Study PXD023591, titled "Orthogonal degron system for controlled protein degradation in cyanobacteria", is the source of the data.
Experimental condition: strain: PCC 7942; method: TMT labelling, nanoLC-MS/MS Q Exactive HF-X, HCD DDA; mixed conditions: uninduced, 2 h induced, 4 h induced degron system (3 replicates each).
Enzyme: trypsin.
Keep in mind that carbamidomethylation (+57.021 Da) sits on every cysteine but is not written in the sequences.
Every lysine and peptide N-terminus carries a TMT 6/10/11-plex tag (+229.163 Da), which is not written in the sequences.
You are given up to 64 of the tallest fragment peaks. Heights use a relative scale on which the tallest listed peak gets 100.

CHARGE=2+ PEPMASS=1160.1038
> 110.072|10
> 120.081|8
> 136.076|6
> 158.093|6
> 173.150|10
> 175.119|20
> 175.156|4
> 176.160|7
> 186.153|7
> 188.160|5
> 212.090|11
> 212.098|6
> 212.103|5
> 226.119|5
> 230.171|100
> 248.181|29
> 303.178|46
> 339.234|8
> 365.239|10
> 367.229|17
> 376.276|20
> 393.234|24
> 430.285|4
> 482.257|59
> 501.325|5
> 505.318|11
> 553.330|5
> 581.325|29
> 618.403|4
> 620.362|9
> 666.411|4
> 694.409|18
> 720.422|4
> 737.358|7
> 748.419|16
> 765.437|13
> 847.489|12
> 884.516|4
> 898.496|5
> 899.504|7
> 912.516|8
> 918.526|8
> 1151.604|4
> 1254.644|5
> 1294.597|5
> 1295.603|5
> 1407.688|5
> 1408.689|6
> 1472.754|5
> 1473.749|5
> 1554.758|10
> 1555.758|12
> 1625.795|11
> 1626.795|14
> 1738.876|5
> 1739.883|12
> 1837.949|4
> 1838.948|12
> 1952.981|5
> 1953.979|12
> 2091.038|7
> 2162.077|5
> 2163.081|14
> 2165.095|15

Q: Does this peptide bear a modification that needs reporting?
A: No.

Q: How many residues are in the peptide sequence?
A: Residues: 19.

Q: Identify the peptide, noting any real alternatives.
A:
1. HDVIAFLTNVNEYVGDAGR [very high, 99%]

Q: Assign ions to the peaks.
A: Imm-H at 110.072, Imm-F at 120.081, Imm-Y at 136.076, y1-NH3 at 158.093, y1 at 175.119, cleaved tag at 230.171, y3 at 303.178, a1 at 339.234, b1 at 367.229, b2 at 482.257, a3 at 553.330, b3 at 581.325, a4 at 666.411, b4 at 694.409, y7 at 737.358, a6 at 884.516, b6 at 912.516, y12 at 1294.597, y12 isotope at 1295.603, y13 at 1407.688, y13 isotope at 1408.689, y14 at 1554.758, y14 isotope at 1555.758, y15 at 1625.795, y15 isotope at 1626.795, y16 at 1738.876, y17 at 1837.949, y18 at 1952.981

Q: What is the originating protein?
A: Adenylosuccinate lyase (Synpcc7942_0315, Q31RH2), residues 68 to 86 (other genes whose proteins hold it: 2).